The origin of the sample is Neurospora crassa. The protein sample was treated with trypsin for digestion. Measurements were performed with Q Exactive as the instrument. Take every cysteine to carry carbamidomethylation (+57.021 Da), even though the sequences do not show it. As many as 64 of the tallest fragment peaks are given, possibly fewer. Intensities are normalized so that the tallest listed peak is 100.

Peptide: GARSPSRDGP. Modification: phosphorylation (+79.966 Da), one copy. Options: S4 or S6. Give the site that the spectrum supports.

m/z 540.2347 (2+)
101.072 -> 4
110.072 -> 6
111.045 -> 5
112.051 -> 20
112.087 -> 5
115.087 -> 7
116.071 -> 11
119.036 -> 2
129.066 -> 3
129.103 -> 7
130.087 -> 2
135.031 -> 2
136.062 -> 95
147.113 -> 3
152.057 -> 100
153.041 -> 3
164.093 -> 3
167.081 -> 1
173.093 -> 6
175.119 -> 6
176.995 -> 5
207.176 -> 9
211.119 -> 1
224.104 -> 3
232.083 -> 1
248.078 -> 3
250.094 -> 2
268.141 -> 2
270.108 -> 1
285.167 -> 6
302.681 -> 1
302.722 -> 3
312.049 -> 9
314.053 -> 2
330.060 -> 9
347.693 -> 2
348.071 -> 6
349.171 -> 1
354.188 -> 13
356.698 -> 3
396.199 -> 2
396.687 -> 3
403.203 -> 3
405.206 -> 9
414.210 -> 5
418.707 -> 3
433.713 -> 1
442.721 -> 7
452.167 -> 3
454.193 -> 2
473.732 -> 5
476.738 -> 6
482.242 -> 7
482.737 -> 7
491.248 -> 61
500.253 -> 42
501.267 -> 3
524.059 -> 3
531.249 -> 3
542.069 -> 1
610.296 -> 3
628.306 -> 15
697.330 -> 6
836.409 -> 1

Modified at S4: GARS[+79.9663]PSRDGP. b4 at 452.167, y5 at 531.249 and y6 at 628.306 can be matched with the modification on S4, but not with it on S6.

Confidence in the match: very high
Fragment annotation: 101.072 is a2, 112.087 is immonium R-NH3, 116.071 is y1, 129.066 is b2, 173.093 is y2, 268.141 is b3-NH3, 270.108 is y3-H2O, 285.167 is b3, 347.693 is b7-H3PO4^2+, 349.171 is y7-H3PO4^2+, 354.188 is b4-H3PO4, 405.206 is b8-H3PO4^2+, 433.713 is b9-H3PO4^2+, 452.167 is b4, 454.193 is b8^2+, 491.248 is prec-H3PO4^2+, 531.249 is y5, 610.296 is y6-H2O, 628.306 is y6, 697.330 is y7-H3PO4